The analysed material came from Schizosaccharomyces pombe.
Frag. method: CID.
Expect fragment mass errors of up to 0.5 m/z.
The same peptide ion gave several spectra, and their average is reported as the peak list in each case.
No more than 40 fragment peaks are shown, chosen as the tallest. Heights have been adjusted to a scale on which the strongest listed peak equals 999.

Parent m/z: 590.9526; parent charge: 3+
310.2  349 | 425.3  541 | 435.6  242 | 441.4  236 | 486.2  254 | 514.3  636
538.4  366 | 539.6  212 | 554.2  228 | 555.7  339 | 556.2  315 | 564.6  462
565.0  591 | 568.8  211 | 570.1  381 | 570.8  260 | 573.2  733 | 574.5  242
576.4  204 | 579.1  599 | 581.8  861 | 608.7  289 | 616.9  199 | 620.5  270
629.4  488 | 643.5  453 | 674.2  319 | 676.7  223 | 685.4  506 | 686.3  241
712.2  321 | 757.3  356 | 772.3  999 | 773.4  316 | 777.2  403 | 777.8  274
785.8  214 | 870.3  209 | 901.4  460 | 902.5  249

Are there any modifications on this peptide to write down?
The answer is no.

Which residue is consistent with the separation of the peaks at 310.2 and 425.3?
The distance between the peaks is 115.1, which fits the residue mass of aspartate (D), 115.0.

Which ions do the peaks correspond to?
y2 +YK 310.2; y3 +D 425.3; y4 +I 538.4; y5 +F 685.4; y6 +S 772.3; y7 +E 901.4; y9++ +NL 565.0; y10++ +E 629.4; y13++ +EAL 785.8; b5 514.3; b6 +E 643.5; b7 +N 757.3; b8 +L 870.3; b8++ 435.6; b12++ 674.2; y10-H2O++ 620.5; a5 486.2; y5 13C 686.3; y6 13C 773.4; y7 13C 902.5

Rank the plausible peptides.
1. AEEALENLESFIDYK - 0.99